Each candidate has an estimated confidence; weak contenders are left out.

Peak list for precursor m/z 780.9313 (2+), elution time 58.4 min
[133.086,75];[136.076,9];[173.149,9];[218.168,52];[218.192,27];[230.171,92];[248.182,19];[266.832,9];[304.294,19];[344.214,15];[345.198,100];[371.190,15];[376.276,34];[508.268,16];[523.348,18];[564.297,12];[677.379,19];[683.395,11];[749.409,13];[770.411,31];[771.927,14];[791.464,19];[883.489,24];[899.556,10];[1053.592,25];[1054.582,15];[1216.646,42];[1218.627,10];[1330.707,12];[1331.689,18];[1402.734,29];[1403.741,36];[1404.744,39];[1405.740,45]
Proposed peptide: [TMT6plex]-N[Deamidated]YGLLSC[Carbamidomethyl]FK[TMT6plex] [0.80]; or [TMT6plex]-NYGLLSC[Carbamidomethyl]FK[TMT6plex] selected as M+1 [0.05]
From protein: Somatotropin (Gh1, P01244)
Position in protein: 183-191
Observed mass: 1559.848 Da
Assignments, taking the likeliest candidate: 345.198: b1+; 230.171: intact tag; 1216.646: y8+; 376.276: y1+; 770.411: y4+; 1053.592: y7+; 883.489: y5+; 791.464: b5+; 523.348: y2+; 508.268: b2+; 771.927: precursor-H2O++; 136.076: immonium Y

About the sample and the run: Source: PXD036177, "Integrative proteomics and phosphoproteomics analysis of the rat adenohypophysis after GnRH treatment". The sample originates from Rattus norvegicus. Sample conditions: material: adenohypophysis; multiplexed conditions: negative control and GnRH (gonadorelin) treated. Enzyme used for proteolysis: trypsin. Which instrument and fragmentation? Q Exactive HF and HCD.